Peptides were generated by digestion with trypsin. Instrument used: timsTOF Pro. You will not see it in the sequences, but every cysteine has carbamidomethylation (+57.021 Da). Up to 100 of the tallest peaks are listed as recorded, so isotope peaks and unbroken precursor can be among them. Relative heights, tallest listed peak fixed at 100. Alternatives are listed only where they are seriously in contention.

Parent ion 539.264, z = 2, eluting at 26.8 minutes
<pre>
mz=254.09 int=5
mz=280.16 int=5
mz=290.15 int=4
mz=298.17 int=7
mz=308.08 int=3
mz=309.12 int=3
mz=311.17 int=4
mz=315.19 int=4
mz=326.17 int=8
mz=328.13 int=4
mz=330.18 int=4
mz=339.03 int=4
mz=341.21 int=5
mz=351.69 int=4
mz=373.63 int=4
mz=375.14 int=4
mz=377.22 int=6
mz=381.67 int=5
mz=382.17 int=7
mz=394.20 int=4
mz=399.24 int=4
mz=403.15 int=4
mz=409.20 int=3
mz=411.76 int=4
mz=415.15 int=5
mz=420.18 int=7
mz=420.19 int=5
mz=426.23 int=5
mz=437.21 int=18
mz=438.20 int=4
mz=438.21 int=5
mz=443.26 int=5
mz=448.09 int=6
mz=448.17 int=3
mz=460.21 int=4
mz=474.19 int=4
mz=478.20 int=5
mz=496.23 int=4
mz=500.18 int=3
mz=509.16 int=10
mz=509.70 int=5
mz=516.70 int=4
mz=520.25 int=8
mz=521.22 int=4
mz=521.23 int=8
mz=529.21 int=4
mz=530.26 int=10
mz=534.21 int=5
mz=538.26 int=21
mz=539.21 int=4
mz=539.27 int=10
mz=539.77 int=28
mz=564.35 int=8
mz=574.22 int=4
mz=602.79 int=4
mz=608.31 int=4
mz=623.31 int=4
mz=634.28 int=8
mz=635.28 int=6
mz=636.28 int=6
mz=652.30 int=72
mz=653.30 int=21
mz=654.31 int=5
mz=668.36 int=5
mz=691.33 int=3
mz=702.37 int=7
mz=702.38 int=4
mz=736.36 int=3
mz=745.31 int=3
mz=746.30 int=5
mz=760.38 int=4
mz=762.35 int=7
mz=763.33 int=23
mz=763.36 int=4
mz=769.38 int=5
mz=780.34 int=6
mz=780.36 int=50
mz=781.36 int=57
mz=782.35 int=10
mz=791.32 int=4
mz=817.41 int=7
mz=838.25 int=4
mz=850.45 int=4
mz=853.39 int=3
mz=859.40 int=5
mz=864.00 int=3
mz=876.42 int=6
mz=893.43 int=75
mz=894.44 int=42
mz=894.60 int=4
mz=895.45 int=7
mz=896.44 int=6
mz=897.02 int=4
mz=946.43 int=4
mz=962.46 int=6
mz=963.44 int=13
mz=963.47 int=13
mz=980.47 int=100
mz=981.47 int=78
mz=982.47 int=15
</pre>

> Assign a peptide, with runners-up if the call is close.
PSLQNTFDR
Probability correct: 99%

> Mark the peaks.
437.21	y_3+
652.30	y_5+
780.36	y_6+
893.43	y_7+
980.47	y_8+
298.17	b_3+
426.23	b_4+
420.18	y_3-NH3+
520.25	y_4-H2O+
521.23	y_4-NH3+
634.28	y_5-H2O+
635.28	y_5-NH3+
762.35	y_6-H2O+
763.33	y_6-NH3+
381.67	y_6-H2O++
382.17	y_6-NH3++
876.42	y_7-NH3+
962.46	y_8-H2O+
963.44	y_8-NH3+
280.16	b_3-H2O+
409.20	b_4-NH3+
623.31	b_6-H2O+
530.26	precursor-H2O++
539.27	precursor++
438.21	y_3+ isotope
653.30	y_5+ isotope
763.36	y_6-H2O+ isotope
894.44	y_7+ isotope
895.45	y_7+ 2nd isotope
981.47	y_8+ isotope
982.47	y_8+ 2nd isotope

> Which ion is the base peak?
m/z 980.47, ion y_8+, the last 8 residues (SLQNTFDR), charge 1+.

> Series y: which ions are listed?
y3, y5, y6, y7 and y8.